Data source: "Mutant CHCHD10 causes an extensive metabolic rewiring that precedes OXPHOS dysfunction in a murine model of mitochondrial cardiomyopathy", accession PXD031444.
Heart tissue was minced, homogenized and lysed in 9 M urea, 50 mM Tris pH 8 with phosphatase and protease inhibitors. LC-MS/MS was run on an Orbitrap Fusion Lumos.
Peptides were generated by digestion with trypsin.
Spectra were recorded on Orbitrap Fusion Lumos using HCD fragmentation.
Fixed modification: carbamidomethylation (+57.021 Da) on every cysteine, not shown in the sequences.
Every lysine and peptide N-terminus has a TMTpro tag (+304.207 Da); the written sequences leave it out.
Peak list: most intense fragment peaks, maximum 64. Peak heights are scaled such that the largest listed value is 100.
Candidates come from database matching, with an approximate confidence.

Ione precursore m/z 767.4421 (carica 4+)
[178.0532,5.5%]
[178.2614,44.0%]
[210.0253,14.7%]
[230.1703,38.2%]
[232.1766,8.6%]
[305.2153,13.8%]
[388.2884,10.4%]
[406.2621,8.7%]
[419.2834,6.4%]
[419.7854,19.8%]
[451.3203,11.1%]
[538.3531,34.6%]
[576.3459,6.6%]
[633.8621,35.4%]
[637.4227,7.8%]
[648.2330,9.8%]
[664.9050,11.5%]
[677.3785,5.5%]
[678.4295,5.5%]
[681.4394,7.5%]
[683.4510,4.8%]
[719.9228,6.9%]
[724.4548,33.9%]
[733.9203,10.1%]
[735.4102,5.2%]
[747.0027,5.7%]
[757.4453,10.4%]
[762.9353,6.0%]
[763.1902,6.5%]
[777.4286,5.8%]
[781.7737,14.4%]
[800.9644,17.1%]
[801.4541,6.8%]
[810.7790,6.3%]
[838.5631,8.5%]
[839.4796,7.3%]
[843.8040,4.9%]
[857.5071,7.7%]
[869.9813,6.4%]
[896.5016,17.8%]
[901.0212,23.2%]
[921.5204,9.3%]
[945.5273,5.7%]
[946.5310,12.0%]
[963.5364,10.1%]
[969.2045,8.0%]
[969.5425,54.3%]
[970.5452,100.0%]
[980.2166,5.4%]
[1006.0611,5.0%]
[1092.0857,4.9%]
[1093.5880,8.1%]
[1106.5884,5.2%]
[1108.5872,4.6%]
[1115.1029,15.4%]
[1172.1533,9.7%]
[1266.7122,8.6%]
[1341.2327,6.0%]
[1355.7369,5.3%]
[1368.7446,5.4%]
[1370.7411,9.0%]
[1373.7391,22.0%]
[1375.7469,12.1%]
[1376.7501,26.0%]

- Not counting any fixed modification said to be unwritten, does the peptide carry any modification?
  Modifications to report: none.

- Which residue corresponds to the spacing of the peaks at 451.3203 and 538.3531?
  Measured gap 87.0328 versus residue mass 87.0320: a match to serine (S).

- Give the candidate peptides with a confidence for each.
  TKPSEDSLSGQKGDSVSK
Match probability: 99%

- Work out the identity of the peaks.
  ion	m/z
b6^2	633.8621
y2	538.3531
y4	724.4548
y12^2	901.0212
b2^2	419.7854
y6	896.5016
y10^2	800.9644
y16^2	1115.1029
b14^3	781.7737
whole tag	305.2153
y7^2	664.9050
y1	451.3203
y9^2	757.4453
b8^2	733.9203
b14^2	1172.1533
b1	406.2621
b6	1266.7122
b2	838.5631
y3	637.4227
y11^2	857.5071
y5	839.4796
y8-18^2	719.9228
b5^2	576.3459
precursor-17^4	763.1902
b11^2	869.9813
b15^3	810.7790
precursor-18^4	762.9353
b9^2	777.4286
b7^2	677.3785
y16-17^2	1106.5884
b16^3	843.8040